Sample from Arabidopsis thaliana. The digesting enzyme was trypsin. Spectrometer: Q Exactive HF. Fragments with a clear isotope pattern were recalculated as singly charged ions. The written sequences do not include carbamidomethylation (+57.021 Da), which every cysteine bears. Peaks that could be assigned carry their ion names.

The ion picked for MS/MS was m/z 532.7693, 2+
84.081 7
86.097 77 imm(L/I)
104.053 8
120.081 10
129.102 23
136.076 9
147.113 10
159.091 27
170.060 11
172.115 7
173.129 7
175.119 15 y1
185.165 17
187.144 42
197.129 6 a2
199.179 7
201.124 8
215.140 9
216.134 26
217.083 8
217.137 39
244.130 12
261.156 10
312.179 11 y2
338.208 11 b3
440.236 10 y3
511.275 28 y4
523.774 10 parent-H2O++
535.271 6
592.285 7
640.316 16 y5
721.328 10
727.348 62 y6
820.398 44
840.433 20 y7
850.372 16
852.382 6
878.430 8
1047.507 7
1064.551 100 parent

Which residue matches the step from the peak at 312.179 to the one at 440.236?
A residue mass of 128.059, that of glutamine (Q), matches the observed gap of 128.057.

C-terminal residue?
R, arginine.

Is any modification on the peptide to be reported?
Modified: yes (cyclisation to pyroglutamate on the N-terminus).

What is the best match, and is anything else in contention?
[Gln->pyro-Glu]-QLLSEAQHR
Certainty: probable

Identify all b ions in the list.
b3.

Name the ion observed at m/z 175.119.
At m/z 175.119: y1, corresponding to the last residue (R), charge 1+.

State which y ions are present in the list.
y1, y2, y3, y4, y5, y6 and y7.

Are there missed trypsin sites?
It has none.